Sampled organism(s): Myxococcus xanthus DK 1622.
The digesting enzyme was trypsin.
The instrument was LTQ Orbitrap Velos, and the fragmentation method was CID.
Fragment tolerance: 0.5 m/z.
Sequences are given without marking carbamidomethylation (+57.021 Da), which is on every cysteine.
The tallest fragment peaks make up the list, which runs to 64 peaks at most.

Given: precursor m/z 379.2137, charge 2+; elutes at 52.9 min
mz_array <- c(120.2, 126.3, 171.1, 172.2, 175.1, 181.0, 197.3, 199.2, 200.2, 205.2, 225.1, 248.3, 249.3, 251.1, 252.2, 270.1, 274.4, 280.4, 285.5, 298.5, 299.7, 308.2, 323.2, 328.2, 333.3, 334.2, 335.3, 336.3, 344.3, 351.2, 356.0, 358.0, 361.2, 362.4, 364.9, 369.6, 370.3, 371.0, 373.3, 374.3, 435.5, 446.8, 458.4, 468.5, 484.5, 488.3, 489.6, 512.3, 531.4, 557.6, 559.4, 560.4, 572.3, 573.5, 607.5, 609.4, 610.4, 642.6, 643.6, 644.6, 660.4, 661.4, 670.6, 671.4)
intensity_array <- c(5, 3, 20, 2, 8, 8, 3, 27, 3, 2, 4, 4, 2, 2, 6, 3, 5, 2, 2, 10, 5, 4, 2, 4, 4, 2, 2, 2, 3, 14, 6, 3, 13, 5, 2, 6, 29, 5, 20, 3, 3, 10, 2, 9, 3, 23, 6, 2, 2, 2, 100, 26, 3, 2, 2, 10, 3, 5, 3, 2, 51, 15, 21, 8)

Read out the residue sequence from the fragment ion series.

The precursor ion at m/z 379.2137 carries charge 2+, so its neutral mass is 756.413 Da.

Stepping through the y ions from the C-terminus, beginning from water plus a proton (19.018):
y1 175.1: +156.1 = R
y3 373.3: +198.2 = tentatively P + T, or V + V, order unknown
y4 488.3: +115.0 = D
y5 559.4: +71.1 = A
y6 660.4: +101.0 = T
From the final y ion to the full peptide (MH+): 97.0 = P

Stepping through the b ions from the N-terminus, beginning from a proton (1.007):
b2 199.2: +198.2 = tentatively P + T, or V + V, order unknown
b3 270.1: +70.9 = A

Reading, N- to C-terminus: PTAD<gap 198.2>R (unresolved stretches are given as masses).

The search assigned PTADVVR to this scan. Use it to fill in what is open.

198.2: VV, 198.137 by calculation
The whole peptide comes to 756.413 Da, against 756.413 measured.

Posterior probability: 0.99
Fragment annotation:
171.1 → a2
175.1 → y1
181.0 → b2-H2O
199.2 → b2
252.2 → b3-H2O
270.1 → b3
370.3 → precursor-H2O++
373.3 → y3
374.3 → y3 isotope
488.3 → y4
559.4 → y5
560.4 → y5 isotope
660.4 → y6
661.4 → y6 isotope